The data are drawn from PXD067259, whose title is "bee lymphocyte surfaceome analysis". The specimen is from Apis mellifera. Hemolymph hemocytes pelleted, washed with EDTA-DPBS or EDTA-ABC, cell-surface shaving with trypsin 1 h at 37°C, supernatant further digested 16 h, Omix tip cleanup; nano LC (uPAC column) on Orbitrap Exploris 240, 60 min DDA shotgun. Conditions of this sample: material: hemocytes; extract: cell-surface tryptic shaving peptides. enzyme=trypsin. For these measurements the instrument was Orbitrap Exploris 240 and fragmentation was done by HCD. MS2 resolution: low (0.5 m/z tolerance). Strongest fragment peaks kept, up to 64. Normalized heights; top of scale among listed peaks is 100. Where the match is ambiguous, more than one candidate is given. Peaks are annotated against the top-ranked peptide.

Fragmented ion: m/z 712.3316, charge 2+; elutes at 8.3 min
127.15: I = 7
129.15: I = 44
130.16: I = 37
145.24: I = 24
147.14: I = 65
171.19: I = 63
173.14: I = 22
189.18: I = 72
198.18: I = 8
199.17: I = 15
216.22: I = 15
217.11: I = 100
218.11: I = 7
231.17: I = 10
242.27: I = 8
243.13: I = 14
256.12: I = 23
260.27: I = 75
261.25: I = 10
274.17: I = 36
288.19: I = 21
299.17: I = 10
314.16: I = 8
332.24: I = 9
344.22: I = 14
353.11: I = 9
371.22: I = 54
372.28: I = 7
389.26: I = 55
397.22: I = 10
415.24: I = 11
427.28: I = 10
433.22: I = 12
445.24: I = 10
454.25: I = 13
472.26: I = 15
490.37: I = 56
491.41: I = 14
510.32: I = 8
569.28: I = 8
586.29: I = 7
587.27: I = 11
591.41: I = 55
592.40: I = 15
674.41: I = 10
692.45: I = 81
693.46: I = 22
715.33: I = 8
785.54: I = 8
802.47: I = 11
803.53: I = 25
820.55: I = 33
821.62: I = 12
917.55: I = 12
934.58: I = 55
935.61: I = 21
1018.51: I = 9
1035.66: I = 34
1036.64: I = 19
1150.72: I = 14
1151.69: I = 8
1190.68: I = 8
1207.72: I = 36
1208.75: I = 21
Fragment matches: 147.14 is y1 | 260.27 is y2 | 490.37 is y4 | 591.41 is y5 | 692.45 is y6 | 820.55 is y7 | 934.58 is y8 | 1035.66 is y9 | 1150.72 is y10 | 1207.72 is y11 | 217.11 is b2 | 274.17 is b3 | 129.15 is y1-H2O | 242.27 is y2-H2O | 674.41 is y6-H2O | 802.47 is y7-H2O | 803.53 is y7-NH3 | 917.55 is y8-NH3 | 1190.68 is y11-NH3 | 199.17 is b2-H2O | 256.12 is b3-H2O | 371.22 is b4-H2O | 472.26 is b5-H2O | 586.29 is b6-H2O | 587.27 is b6-NH3 | 715.33 is b7-NH3 | 1018.51 is b10-NH3 | 189.18 is a2 | 389.26 is b4 or y3 | 491.41 is y4 13C | 592.40 is y5 13C | 693.46 is y6 13C | 821.62 is y7 13C | 935.61 is y8 13C | 1036.64 is y9 13C | 1151.69 is y10 13C | 1208.75 is y11 13C
Potential peptides:
1. TDGDTNQTTTEIK: 0.99
Modified residues: none | Bonds covered: 10 of 12 | From protein: Plasminogen activator inhibitor 1 RNA-binding protein isoform X1 (409410, A0A7M7R632) | Location: 238-250 | Species: Apis mellifera | Neutral mass: 1422.649 Da